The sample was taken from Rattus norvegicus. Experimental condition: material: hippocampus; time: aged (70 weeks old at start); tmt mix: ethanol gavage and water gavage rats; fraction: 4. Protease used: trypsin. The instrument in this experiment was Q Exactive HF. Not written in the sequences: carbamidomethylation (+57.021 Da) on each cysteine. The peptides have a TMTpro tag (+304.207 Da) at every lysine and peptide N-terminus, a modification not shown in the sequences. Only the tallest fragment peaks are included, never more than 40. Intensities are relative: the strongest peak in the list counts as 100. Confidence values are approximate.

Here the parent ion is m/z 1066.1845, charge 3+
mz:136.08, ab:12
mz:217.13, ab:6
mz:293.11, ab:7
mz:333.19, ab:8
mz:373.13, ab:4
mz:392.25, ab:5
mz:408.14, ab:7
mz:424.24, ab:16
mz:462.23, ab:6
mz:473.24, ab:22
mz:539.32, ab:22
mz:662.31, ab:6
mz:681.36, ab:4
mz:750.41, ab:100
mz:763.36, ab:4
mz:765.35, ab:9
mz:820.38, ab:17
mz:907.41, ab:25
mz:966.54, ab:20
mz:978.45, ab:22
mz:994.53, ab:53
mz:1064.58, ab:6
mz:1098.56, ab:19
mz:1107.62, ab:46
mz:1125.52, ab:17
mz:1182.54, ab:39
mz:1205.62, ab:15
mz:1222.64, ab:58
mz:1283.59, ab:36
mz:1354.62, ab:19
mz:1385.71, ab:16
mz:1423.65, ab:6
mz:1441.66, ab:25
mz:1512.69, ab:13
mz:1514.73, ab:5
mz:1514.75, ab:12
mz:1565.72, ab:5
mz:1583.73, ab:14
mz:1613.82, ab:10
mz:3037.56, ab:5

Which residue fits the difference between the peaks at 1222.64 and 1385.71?
gap=163.07; residue=tyrosine (Y); residue mass=163.06

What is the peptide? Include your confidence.
SFPNPFLDYEVAASATGFASGTAEETGR (very strong)

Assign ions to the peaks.
- 750.41: b4
- 1222.64: b8
- 994.53: b6
- 1107.62: b7
- 1182.54: y12
- 1283.59: y13
- 1441.66: y15
- 907.41: y9
- 978.45: y10
- 539.32: b2
- 473.24: internal PFLD
- 966.54: a6
- 1354.62: y14
- 1125.52: y11
- 820.38: y8
- 1385.71: b9
- 1205.62: b8-NH3
- 1583.73: y17
- 1512.69: y16
- 1514.75: b10
- 136.08: immonium Y
- 1613.82: b11
- 765.35: internal PFLDYE
- 333.19: y3
- 408.14: internal DYE
- 293.11: internal YE
- 462.23: y4
- 1423.65: y15-H2O
- 662.31: y6
- 392.25: b1
- 1565.72: y17-H2O
- 763.36: y7

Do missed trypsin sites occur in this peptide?
The peptide contains none.

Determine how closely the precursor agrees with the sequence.
Theory gives m/z 1066.1847; the error is then -0.1 ppm.